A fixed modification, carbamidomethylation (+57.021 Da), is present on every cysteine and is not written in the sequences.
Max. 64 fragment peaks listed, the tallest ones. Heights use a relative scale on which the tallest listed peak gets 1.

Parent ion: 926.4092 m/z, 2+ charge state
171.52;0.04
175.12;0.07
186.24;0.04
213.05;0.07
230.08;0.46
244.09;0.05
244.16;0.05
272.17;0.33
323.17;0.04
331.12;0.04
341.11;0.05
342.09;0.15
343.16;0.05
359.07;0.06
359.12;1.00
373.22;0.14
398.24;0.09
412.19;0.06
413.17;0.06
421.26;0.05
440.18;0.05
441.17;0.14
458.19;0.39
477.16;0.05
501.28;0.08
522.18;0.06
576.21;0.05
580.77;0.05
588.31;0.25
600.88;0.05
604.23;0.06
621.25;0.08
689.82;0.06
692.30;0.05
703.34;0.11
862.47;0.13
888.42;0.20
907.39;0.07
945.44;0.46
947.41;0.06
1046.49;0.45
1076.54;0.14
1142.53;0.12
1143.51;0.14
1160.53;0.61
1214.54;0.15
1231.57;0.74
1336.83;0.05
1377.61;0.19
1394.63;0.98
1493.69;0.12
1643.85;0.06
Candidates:
1) DNEVYANTGGQDSGATPR (high, 99%)
Cleavages seen: 14 of 17; Protein: Ferredoxin oxidoreductase beta subunit (forB1, O67255); Protein positions: 157-174; Neutral mass: 1850.804 Da; Residues whose order the peaks leave open: D1-N2, G10-Q11, G14-A15
Marked peaks: {"y1": 175.12, "y2": 272.17, "y3": 373.22, "y5": 501.28, "y6": 588.31, "y7": 703.34, "y9": 888.42, "y10": 945.44, "y11": 1046.49, "y12": 1160.53, "y12^2+": 580.77, "y13": 1231.57, "y14": 1394.63, "y15": 1493.69, "b2": 230.08, "b3": 359.12, "b4": 458.19, "b5": 621.25, "b8": 907.39, "y12-H2O": 1142.53, "y12-NH3": 1143.51, "y13-NH3": 1214.54, "y14-NH3": 1377.61, "b2-NH3": 213.05, "b3-H2O": 341.11, "b3-NH3": 342.09, "b4-H2O": 440.18, "b4-NH3": 441.17, "b5-NH3": 604.23, "a3": 331.12, "int NE": 244.09, "int NEV": 343.16}

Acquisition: Source species: Aquifex aeolicus. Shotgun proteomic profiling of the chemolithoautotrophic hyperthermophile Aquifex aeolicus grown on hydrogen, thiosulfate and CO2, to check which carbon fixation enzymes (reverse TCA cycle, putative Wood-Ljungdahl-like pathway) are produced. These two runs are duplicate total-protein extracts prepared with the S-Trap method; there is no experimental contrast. Recorded for this sample: strain: VF5; material: cells; medium: SME mineral medium with thiosulfate under H2/CO2; time: late exponential phase; extract: total protein extract (5% SDS), S-Trap digestion. Digested with trypsin. The instrument in this experiment was Q Exactive; ions were fragmented by HCD.